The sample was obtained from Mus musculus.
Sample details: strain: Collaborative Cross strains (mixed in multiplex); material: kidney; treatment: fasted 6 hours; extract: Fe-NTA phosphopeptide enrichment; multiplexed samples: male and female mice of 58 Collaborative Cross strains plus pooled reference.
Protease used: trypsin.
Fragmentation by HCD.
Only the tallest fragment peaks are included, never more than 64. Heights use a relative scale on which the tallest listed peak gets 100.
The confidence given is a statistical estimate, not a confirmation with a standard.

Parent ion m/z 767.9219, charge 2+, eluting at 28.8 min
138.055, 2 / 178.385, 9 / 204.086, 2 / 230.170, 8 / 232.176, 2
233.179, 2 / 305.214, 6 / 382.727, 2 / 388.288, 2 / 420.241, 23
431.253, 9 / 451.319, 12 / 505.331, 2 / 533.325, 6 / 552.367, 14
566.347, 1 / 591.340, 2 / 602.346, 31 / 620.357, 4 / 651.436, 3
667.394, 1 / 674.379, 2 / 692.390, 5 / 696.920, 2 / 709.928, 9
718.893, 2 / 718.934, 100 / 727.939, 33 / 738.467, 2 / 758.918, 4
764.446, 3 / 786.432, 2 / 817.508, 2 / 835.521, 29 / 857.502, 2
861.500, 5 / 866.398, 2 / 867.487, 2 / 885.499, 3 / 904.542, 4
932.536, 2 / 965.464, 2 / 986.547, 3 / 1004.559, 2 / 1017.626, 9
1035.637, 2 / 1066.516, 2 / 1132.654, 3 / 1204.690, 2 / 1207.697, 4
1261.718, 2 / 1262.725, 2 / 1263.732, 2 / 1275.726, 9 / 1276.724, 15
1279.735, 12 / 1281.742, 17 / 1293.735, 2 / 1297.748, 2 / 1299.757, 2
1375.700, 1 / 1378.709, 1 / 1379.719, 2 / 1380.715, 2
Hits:
1) [TMTpro]-DIS[Phospho]PSVTK[TMTpro], very high, 99%
Chemical formula: C52[13C]14H114N11[15N]4O23P
Error: -0.5 ppm
Explained intensity: 57%
From protein: RING1 and YY1-binding protein (Rybp, Q8CCI5)
Annotation:
cleaved tag 305.214
b(1) 420.241
y(1) 451.319
a(2) 505.331
b(2) 533.325
y(2) 552.367
b(3)-H3PO4 602.346
y(3) 651.436
precursor-H3PO4^2 718.934
y(4) 738.467
precursor-H2O^2 758.918
b(5)-H3PO4 786.432
y(5)-H2O 817.508
y(5) 835.521
b(5)-H2O 866.398
b(6)-H3PO4 885.499
y(6)-H3PO4 904.542
b(6)-H2O 965.464
b(7)-H3PO4 986.547
y(7)-H3PO4 1017.626
b(7)-H2O 1066.516